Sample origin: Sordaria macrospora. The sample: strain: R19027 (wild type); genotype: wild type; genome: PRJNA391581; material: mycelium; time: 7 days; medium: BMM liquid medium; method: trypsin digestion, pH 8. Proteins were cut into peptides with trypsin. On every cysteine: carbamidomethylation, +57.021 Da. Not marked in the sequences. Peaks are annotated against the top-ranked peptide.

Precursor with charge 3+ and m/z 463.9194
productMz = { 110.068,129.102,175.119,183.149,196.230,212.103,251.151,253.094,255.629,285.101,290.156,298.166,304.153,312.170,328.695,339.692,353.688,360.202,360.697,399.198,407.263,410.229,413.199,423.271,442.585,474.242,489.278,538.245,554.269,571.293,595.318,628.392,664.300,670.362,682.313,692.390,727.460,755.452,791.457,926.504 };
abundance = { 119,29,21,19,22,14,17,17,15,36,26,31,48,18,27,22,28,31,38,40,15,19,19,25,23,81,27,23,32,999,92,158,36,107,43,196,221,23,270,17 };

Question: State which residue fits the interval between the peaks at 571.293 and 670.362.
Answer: Observed 99.069, residue mass 99.068, matched to valine (V).

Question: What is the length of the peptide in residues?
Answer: Number of residues: 12.

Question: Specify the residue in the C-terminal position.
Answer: Arginine, i.e. R.

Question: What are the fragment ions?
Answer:
- y1 +R, 175.12
- y3 +QG, 360.20
- y4 +N, 474.24
- y5 +P, 571.29
- y6 +V, 670.36
- y9^2 +PPI, 489.28
- b2 +HM[Oxidation], 285.10
- b3 +K, 413.20
- b4^2 +P, 255.63
- b5^2 +P, 304.15
- b6^2 +I, 360.70
- b7^2 +V, 410.23
- y5-17, 554.27
- b7-64, 755.45
- prec-64^3, 442.59
- internal-PN, 212.10
- internal-PPIV, 407.26

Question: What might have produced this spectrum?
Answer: HM[Oxidation]KPPIVPNQGR
Estimated confidence: near certain
Alternative assignments: none found

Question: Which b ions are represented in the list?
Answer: b2, b3, b4, b5, b6 and b7.

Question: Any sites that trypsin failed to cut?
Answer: There are none.